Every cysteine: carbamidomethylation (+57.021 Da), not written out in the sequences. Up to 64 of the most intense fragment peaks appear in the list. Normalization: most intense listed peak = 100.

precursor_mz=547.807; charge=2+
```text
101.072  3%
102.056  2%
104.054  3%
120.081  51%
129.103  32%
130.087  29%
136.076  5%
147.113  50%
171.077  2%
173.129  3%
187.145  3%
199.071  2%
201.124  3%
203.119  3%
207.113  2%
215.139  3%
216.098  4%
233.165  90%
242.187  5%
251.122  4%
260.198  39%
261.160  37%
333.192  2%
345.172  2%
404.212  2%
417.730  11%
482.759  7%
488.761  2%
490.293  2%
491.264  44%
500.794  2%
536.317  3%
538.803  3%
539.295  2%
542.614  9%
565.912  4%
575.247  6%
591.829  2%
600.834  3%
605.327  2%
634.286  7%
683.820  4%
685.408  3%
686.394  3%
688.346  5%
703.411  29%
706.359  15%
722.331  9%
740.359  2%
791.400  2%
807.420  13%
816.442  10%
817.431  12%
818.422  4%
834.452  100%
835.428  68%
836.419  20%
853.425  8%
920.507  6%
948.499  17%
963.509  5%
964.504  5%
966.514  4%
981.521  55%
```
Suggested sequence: IFMGRTELK
ID confidence: 0.99
Chemical formula: C49H83N13O13S
Intensity explained: 72%
Backbone bonds with an ion: 6 of 8
Protein's organism: Homo sapiens
Measured neutral mass: 1093.599 Da
Order taken from the database: G4-R5, T6-E7
Peak assignments:
ion	m/z
E immonium	102.056
M immonium	104.054
F immonium	120.081
y1-H2O	129.103
y1-NH3	130.087
y1	147.113
a2	233.165
y2-H2O	242.187
y2	260.198
b2	261.160
internal MGR	345.172
y7++	417.730
y4	490.293
y8++	491.264
precursor-H2O++	538.803
precursor-NH3++	539.295
b5	605.327
y6	703.411
y7-H2O	816.442
y7-NH3	817.431
y7	834.452
a8	920.507
b8	948.499
y8-H2O	963.509
y8-NH3	964.504
y8	981.521

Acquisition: This sample is of Homo sapiens origin. Sample details: material: colorectal tissue, microdissected cells (FFPE); clinical group: normal mucosa. Proteolytic enzyme: trypsin. The peptide ions were fragmented by HCD.